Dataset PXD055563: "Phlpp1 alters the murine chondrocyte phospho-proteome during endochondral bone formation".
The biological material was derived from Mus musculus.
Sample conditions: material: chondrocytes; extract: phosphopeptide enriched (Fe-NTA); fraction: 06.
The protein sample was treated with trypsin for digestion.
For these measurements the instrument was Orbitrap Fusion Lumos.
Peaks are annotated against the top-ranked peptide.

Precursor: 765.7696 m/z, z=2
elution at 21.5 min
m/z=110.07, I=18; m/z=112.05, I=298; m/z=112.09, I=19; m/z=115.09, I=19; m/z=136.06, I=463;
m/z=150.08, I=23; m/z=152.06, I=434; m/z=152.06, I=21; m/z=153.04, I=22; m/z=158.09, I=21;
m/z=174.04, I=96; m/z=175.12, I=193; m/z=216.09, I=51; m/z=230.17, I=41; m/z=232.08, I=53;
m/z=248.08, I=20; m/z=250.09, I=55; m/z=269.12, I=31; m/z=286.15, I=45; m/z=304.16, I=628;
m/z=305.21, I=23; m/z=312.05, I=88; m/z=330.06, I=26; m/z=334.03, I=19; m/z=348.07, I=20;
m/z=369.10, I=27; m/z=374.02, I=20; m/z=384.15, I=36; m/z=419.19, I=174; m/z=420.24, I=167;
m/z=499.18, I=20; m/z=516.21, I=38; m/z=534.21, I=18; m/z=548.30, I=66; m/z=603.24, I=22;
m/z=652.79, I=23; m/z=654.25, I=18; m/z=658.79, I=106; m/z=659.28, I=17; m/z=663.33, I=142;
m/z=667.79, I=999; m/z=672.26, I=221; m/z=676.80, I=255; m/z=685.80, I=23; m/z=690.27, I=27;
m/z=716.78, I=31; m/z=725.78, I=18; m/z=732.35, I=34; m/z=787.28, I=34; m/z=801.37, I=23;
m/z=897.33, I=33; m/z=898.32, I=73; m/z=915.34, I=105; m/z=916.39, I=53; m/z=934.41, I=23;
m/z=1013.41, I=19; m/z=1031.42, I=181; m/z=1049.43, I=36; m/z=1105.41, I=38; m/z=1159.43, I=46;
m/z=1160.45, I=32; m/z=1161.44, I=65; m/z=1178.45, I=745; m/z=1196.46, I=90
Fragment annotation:
* 112.09 = immonium R-NH3
* 158.09 = y1-NH3
* 175.12 = y1
* 286.15 = y2-H2O
* 304.16 = y2
* 305.21 = cleaved tag
* 419.19 = y3
* 420.24 = b1
* 534.21 = y4
* 548.30 = b2
* 603.24 = y5-H3PO4
* 663.33 = b3
* 716.78 = precursor-H3PO4++
* 732.35 = b4-H3PO4
Peptide candidates:
1) (tmtpro)-DQDS(ph)S(ph)DDER (firm)
PTMs: a TMTpro tag on the N-terminus, phosphorylation on S4 and phosphorylation on S5
Chemical formula: C46[13C]7H86N14[15N]2O32P2
Theoretical neutral mass: 1529.5245 Da
Error: +0.1 ppm
Source protein: DDB1- and CUL4-associated factor 8 (Dcaf8, Q8N7N5)
Position in protein: 120-128
Precursor neutral mass: 1529.525 Da